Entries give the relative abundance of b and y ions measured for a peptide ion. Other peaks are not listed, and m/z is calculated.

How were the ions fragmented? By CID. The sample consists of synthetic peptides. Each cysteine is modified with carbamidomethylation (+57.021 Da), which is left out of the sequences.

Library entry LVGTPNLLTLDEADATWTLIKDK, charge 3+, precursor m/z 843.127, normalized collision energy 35
371.229 4 b4
695.409 1 b7
753.378 6 y13²⁺
808.493 4 b8
809.920 2 y14²⁺
860.444 3 y15²⁺
916.986 5 y16²⁺
973.528 2 y17²⁺
1004.578 2 y8
1022.624 2 b10
1030.549 2 y18²⁺
1079.076 84 y19²⁺
1129.599 4 y20²⁺
1158.110 100 y21²⁺
1207.644 2 y22²⁺

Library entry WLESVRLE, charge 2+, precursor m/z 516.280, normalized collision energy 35
261.145 5 y2
300.171 32 b2
417.246 16 y3
429.213 12 b3
442.753 4 b7²⁺
603.346 31 y5
615.314 2 b5
732.389 100 y6
771.415 4 b6
845.473 7 y7
884.499 3 b7

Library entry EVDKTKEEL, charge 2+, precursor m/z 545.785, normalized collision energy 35
374.216 25 y6²⁺
431.729 38 y7²⁺
480.238 100 b8²⁺
481.264 50 y8²⁺
518.282 25 y4
619.330 50 y5
701.383 12 b6
747.425 25 y6
830.425 12 b7
862.452 62 y7

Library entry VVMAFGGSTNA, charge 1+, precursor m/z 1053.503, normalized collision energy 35
401.222 2 b4
449.199 5 y5
506.221 33 y6
548.290 11 b5
605.312 23 b6
653.289 59 y7
662.333 34 b7
724.326 39 y8
749.365 35 b8
850.413 30 b9
855.367 55 y9
954.435 4 y10
964.456 100 b10

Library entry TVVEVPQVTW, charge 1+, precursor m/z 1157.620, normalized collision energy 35
429.234 1 b4
528.303 4 b5
630.325 100 y5
729.393 5 y6
753.414 8 b7
852.483 42 b8
858.436 4 y7
953.530 23 b9
957.504 4 y8

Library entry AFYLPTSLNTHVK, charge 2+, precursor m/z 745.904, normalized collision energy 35
219.113 2 b2
356.211 1 y6²⁺
382.176 28 b3
383.240 4 y3
399.727 1 y7²⁺
450.251 1 y8²⁺
484.288 4 y4
495.260 9 b4
498.777 12 y9²⁺
555.319 9 y10²⁺
592.313 2 b5
598.331 6 y5
623.317 3 b11²⁺
636.851 18 y11²⁺
672.851 6 b12²⁺
693.361 7 b6
710.385 5 y12²⁺
711.415 7 y6
780.393 2 b7
798.447 3 y7
893.477 6 b8
899.495 4 y8
996.547 100 y9
1007.520 7 b9
1108.567 1 b10
1109.631 7 y10
1245.626 2 b11
1272.695 4 y11
1344.695 12 b12

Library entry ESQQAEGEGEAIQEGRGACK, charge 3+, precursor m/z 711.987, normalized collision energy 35
345.140 2 b3
389.187 1 y7²⁺
453.217 3 y8²⁺
473.199 1 b4
509.759 6 y9²⁺
544.236 2 b5
545.277 3 y10²⁺
591.303 6 y5
609.798 3 y11²⁺
638.309 26 y12²⁺
648.325 5 y6
673.279 4 b6
702.830 26 y13²⁺
731.341 100 y14²⁺
795.862 89 y15²⁺
831.381 83 y16²⁺
895.410 33 y17²⁺
959.440 4 y18²⁺
994.424 2 b19²⁺
1002.956 2 y19²⁺

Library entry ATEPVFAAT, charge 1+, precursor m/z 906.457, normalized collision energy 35
409.208 2 y4
498.256 9 b5
605.329 51 y6
645.324 27 b6
716.361 65 b7
734.372 9 y7
787.398 100 b8
835.420 6 y8

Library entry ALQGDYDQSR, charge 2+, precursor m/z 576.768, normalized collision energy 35
185.128 5 b2
262.151 6 y2
313.187 11 b3
370.208 3 b4
390.210 7 y3
484.707 2 y8²⁺
485.235 100 b5
505.237 14 y4
541.249 5 y9²⁺
648.299 4 b6
668.300 15 y5
763.326 3 b7
783.327 10 y6
840.348 59 y7
891.384 3 b8
968.407 15 y8
978.416 1 b9

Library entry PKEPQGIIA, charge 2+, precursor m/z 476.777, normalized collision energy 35
203.139 22 y2
226.155 18 b2
316.223 2 y3
355.198 11 b3
373.245 3 y4
375.711 31 b7²⁺
428.250 2 y8²⁺
432.253 100 b8²⁺
452.250 3 b4
580.309 10 b5
598.356 13 y6
637.330 3 b6
727.398 15 y7
750.414 59 b7
855.493 3 y8
863.499 2 b8

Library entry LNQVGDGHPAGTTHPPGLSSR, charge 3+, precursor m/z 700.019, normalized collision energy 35
228.134 4 b2
308.674 1 y6²⁺
356.193 10 b3
357.201 11 y7²⁺
411.199 17 b8²⁺
425.730 2 y8²⁺
455.261 10 b4
495.244 1 b10²⁺
519.289 2 y5
526.778 8 y10²⁺
555.289 3 y11²⁺
590.807 1 y12²⁺
616.341 8 y6
624.802 14 b13²⁺
627.310 4 b6
639.333 35 y13²⁺
684.331 12 b7
693.331 4 b14²⁺
713.394 28 y7
736.374 26 y15²⁺
741.858 2 b15²⁺
793.887 7 y16²⁺
821.390 8 b8
822.398 100 y17²⁺
850.453 2 y8
871.932 44 y18²⁺
918.443 2 b9
935.961 12 y19²⁺
989.480 2 b10
992.983 1 y20²⁺
1109.570 1 y11
1248.597 1 b13
1277.660 3 y13
1385.656 3 b14

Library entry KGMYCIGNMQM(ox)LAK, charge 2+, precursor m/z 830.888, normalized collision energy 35
331.234 9 y3
478.269 100 y4
480.228 18 b4
606.328 18 y5
640.258 27 b5
665.774 18 b11²⁺
737.368 18 y6
753.342 36 b6
757.835 27 b13²⁺
766.840 82 y13²⁺
810.364 18 b7
908.433 55 y8
1021.517 27 y9
1055.447 18 b9
1181.548 27 y10
1183.506 18 b10
1344.611 9 y11
1443.625 9 b12
1514.662 18 b13
1532.673 18 y13